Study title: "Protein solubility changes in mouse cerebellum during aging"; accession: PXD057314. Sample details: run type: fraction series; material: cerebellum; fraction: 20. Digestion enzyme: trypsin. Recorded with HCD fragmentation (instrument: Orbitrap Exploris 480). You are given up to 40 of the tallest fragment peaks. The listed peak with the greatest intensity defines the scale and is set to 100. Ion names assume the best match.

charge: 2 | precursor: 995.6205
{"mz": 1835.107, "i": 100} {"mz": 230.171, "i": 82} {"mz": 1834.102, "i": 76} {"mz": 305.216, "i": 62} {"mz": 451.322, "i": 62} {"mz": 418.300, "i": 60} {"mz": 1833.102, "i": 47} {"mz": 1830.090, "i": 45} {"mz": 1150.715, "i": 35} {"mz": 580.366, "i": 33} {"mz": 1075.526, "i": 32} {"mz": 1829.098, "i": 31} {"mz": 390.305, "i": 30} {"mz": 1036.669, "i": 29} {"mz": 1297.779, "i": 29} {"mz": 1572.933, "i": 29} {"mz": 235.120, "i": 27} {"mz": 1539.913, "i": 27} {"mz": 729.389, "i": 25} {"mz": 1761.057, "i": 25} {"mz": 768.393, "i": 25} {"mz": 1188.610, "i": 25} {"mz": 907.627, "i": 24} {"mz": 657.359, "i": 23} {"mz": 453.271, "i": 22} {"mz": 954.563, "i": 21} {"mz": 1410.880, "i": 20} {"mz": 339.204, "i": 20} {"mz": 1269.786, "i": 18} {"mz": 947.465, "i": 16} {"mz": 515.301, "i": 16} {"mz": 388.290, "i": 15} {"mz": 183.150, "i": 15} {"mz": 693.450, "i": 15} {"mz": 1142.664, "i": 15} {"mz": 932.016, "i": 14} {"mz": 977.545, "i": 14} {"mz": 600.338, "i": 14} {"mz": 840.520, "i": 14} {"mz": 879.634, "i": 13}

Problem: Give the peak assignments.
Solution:
y1 +K(tmtpro): 451.322
y2 +E: 580.366
y3 +I: 693.450
y4 +F: 840.520
y5 +N: 954.563
y8 +GK(tmtpro)E: 1572.933
b1 +(tmtpro)-I: 418.300
b3 +GK(tmtpro): 907.627
b4 +E: 1036.669
b5 +N: 1150.715
b6 +F: 1297.779
b7 +I: 1410.880
b8 +E: 1539.913
a1: 390.305
a3: 879.634
a6: 1269.786
cleaved tag: 305.216

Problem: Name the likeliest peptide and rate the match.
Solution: (tmtpro)-IGK(tmtpro)ENFIEK(tmtpro)
ID confidence: 0.99

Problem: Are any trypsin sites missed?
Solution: Yes: after K3 (1 in all).

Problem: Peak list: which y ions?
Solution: y1, y2, y3, y4, y5 and y8.